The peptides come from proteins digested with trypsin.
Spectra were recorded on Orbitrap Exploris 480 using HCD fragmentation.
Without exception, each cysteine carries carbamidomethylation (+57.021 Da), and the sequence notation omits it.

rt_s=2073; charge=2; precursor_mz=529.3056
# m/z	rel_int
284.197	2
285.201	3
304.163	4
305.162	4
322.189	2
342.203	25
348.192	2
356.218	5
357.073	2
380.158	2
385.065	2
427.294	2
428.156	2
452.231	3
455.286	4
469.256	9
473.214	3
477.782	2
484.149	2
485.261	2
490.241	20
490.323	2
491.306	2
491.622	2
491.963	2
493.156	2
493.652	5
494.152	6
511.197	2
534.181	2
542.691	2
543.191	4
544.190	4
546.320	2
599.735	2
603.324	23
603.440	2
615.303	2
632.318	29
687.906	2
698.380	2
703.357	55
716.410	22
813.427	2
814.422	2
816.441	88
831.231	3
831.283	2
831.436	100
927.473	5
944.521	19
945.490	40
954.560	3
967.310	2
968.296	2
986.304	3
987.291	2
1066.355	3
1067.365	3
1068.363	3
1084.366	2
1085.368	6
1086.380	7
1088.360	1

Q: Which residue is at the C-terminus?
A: That is arginine (R).

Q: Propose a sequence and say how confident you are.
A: LLDLLWER (firm, 99%)

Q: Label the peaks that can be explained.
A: 304.163 -> y2, 490.241 -> y3, 603.324 -> y4, 716.410 -> y5, 831.436 -> y6, 944.521 -> y7, 342.203 -> b3, 455.286 -> b4, 473.214 -> y3-NH3, 813.427 -> y6-H2O, 427.294 -> a4
Probably co-isolated: IEIAYFFR (2+), giving 322.189 -> y2, 356.218 -> b3, 469.256 -> y3, 632.318 -> y4, 703.357 -> y5, 816.441 -> y6, 945.490 -> y7